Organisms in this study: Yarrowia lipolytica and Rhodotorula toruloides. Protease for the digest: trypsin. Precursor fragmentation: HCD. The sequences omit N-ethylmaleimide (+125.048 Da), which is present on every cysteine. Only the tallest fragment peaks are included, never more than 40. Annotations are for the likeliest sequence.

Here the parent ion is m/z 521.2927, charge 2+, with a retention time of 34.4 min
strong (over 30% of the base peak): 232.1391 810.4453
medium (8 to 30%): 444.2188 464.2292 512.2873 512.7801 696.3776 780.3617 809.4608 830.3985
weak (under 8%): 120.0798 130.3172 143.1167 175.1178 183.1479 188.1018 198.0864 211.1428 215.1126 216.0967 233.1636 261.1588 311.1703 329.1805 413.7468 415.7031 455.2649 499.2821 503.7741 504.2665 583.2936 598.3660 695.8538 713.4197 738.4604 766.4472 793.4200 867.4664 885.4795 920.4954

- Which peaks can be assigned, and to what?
  y1 175.1178, y2 232.1391, y4 444.2188, y7²⁺ 413.7468, b2 216.0967, b3 329.1805, b5 598.3660, b7 810.4453, b8 867.4664, y2-NH3 215.1126, y5-NH3 583.2936, y6-NH3 696.3776, y7-NH3 809.4608, y8-H2O²⁺ 455.2649, b2-H2O 198.0864, b3-H2O 311.1703, b7-NH3 793.4200, a2 188.1018, parent-H2O²⁺ 512.2873, parent-NH3²⁺ 512.7801

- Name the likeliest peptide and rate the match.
  NTLIRPDGR
Match confidence: high, 99%
Also possible: none